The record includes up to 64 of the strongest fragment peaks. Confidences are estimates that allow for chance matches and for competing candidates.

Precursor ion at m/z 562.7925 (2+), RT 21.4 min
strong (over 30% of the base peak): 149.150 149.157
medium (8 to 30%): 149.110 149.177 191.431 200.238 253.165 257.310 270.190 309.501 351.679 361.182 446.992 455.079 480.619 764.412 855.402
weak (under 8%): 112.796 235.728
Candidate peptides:
  IRPQPGDGER (confidence 50%)
Fragment ions: 253.165 -> b2-NH3, 270.190 -> b2, 361.182 -> y3, 764.412 -> b7, 855.402 -> y8

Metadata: Material from Homo sapiens was analysed. Recorded for this sample: material: retinal pigment epithelium, organelle-enriched fraction; clinical group: early AMD (Minnesota Grading System stage 2). Cleaved with trypsin. The instrument used was Orbitrap Fusion Lumos.